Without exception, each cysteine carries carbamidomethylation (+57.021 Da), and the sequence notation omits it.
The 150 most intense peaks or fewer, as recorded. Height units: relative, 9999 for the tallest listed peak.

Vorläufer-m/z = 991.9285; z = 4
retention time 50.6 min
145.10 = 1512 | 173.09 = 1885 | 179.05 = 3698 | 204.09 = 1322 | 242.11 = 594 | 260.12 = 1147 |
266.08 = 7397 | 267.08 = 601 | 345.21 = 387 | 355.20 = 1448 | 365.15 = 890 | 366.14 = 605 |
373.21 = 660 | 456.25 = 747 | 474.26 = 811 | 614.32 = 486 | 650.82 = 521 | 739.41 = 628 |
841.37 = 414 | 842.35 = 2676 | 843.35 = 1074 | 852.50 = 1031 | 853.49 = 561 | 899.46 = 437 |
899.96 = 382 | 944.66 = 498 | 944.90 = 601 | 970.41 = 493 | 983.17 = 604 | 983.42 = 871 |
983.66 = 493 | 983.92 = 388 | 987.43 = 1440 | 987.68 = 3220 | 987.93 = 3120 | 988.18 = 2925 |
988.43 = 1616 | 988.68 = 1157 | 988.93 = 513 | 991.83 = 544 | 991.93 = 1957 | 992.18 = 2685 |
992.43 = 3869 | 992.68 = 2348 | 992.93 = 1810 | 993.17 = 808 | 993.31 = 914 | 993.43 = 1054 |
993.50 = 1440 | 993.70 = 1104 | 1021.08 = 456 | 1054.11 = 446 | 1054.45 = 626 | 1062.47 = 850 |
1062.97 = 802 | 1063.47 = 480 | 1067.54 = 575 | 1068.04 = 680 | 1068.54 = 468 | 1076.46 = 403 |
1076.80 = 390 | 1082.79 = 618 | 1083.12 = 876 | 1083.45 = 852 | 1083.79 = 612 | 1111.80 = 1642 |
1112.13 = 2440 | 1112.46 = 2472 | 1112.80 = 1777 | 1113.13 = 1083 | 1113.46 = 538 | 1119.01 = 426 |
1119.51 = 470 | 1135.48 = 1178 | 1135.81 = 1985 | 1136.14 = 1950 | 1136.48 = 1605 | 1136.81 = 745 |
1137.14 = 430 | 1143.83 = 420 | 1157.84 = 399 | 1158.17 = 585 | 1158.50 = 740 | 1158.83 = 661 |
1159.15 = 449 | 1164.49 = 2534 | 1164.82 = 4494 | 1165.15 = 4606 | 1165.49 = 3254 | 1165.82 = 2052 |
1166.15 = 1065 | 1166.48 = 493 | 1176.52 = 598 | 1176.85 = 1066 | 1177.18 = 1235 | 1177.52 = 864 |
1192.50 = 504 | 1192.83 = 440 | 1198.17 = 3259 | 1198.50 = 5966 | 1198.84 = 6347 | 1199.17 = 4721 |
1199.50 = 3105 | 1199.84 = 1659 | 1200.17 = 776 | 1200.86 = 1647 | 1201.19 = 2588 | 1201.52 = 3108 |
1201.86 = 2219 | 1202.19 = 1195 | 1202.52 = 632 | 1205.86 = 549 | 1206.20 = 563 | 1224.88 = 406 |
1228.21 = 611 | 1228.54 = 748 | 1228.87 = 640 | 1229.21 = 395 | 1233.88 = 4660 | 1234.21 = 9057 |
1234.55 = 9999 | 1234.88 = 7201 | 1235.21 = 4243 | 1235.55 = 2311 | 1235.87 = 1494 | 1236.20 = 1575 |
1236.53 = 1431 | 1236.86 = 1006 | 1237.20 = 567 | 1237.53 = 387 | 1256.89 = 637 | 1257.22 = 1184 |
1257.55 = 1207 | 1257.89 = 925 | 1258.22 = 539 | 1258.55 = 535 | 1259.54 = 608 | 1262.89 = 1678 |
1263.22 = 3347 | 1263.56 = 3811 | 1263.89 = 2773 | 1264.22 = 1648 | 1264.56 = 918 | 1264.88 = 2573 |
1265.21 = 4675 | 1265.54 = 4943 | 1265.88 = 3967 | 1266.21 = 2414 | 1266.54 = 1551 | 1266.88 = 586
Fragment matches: [(1234.55, "b36(3+) 13C2"), (1234.21, "b36(3+) 13C"), (266.08, "y2"), (1234.88, "b36(3+) 13C3"), (1198.84, "y34(3+) 13C2"), (1198.50, "y34(3+) 13C"), (1265.54, "y36(3+) 13C2"), (1199.17, "y34(3+) 13C3"), (1265.21, "y36(3+) 13C"), (1233.88, "b36(3+)"), (1165.15, "y33(3+) 13C2"), (1164.82, "y33(3+) 13C"), (1265.88, "y36(3+) 13C3"), (992.43, "parent(4+) 13C2"), (1263.56, "b37(3+) 13C2"), (179.05, "y1"), (1263.22, "b37(3+) 13C"), (1198.17, "y34(3+)"), (1165.49, "y33(3+) 13C3"), (987.68, "parent-NH3(4+)"), (987.93, "parent-NH3(4+) 13C"), (1201.52, "b35(3+) 13C2"), (988.18, "parent-NH3(4+) 13C2"), (1263.89, "b37(3+) 13C3"), (992.18, "parent(4+) 13C"), (1201.19, "b35(3+) 13C"), (1264.88, "y36(3+)"), (1164.49, "y33(3+)"), (1112.46, "y31(3+) 13C2"), (1112.13, "y31(3+) 13C"), (992.68, "parent(4+) 13C3"), (1201.86, "b35(3+) 13C3"), (1135.81, "y32(3+) 13C"), (991.93, "parent(4+)"), (1136.14, "y32(3+) 13C2"), (173.09, "b2"), (1112.80, "y31(3+) 13C3"), (1262.89, "b37(3+)"), (1200.86, "b35(3+)"), (1111.80, "y31(3+)"), (988.43, "parent-NH3(4+) 13C3"), (1136.48, "y32(3+) 13C3"), (145.10, "a2"), (355.20, "b4-H2O"), (987.43, "parent-H2O(4+)"), (1135.48, "y32(3+)"), (260.12, "b3"), (365.15, "y3"), (1083.12, "y30(3+) 13C"), (1083.45, "y30(3+) 13C2"), (474.26, "b5"), (456.25, "b5-H2O"), (1158.50, "b34(3+) 13C2"), (1158.83, "b34(3+) 13C3"), (373.21, "b4"), (1082.79, "y30(3+)"), (1083.79, "y30(3+) 13C3"), (267.08, "y2 13C"), (242.11, "b3-H2O"), (1158.17, "b34(3+) 13C"), (614.32, "b7-H2O"), (1076.46, "y9"), (1157.84, "b34(3+)"), (345.21, "a4")]
Leading candidate: TASLTSASSVDGSRPQPCAHSDSSEGMGQVNHTMEVSC (90%)
Backbone bonds with an ion: 12 of 37
Source protein: Protein NDRG4 (Ndrg4, Q8BTG7)
Species: Mus musculus
Precursor neutral mass: 3963.685 Da

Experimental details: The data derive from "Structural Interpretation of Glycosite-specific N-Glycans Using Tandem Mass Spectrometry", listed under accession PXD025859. Sample details: organism: Mus musculus; material: brain; treatment: untreated; extract: MAX glycopeptide enrichment. The proteins were cleaved with trypsin. Tandem mass spectra were obtained on Orbitrap Fusion Lumos by means of HCD fragmentation.